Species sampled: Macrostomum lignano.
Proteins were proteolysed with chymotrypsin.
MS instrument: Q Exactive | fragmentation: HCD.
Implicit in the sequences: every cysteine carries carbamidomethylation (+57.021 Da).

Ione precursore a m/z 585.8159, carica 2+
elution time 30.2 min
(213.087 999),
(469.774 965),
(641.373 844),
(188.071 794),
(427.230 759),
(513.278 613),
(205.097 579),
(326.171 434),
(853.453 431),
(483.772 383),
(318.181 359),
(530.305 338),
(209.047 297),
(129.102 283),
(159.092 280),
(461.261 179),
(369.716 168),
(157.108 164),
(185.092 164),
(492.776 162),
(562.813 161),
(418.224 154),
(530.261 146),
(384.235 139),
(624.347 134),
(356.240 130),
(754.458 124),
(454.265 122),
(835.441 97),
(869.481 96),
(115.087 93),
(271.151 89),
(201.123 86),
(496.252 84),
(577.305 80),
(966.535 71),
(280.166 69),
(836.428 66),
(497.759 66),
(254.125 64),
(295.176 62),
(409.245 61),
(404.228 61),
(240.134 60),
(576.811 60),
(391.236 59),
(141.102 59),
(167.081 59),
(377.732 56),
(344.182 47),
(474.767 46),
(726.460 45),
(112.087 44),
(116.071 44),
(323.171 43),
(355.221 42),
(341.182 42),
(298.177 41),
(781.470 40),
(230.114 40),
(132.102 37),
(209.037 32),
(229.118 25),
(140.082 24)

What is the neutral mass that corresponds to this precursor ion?
Taking the proton mass 1.00728 off the m/z and then multiplying by 2 gives 1169.617 Da.

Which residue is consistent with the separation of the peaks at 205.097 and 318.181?
Gap: 113.084 | Match: leucine or isoleucine (L/I) | Residue mass: 113.084

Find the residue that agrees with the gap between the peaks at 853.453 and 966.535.
The step is 113.082; leucine or isoleucine (L/I) has residue mass 113.084 and matches it.

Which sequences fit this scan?
RNIEKPDLW
Match confidence: confident, 99%
Alternatives: -

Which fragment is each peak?
213.087 = internal-PD, 641.373 = b(5), 427.230 = b(7)(2+), 513.278 = b(4), 205.097 = y(1), 326.171 = internal-PDL, 853.453 = b(7), 483.772 = b(8)(2+), 318.181 = y(2), 159.092 = imm. W, 369.716 = b(6)(2+), 185.092 = internal-PD-28, 418.224 = b(7)-18(2+), 530.261 = y(4), 384.235 = b(3), 624.347 = b(5)-17, 356.240 = a(3), 454.265 = internal-KPDL, 835.441 = b(7)-18, 271.151 = b(2), 201.123 = internal-DL-28, 496.252 = b(4)-17, 577.305 = precursor-17(2+), 966.535 = b(8), 836.428 = b(7)-17, 254.125 = b(2)-17, 576.811 = precursor-18(2+), 474.767 = b(8)-18(2+), 112.087 = imm. R-17, 341.182 = internal-KPD, 229.118 = internal-DL

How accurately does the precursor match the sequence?
The deviation from the calculated m/z of 585.8169 is -1.8 ppm.

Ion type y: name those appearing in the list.
y1, y2 and y4.

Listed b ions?
b2, b3, b4, b5, b6, b7 and b8.

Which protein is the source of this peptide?
VWFD domain-containing protein (A0A1I8H5S9), residues 485 to 493; the same sequence is also encoded elsewhere (other genes: 3).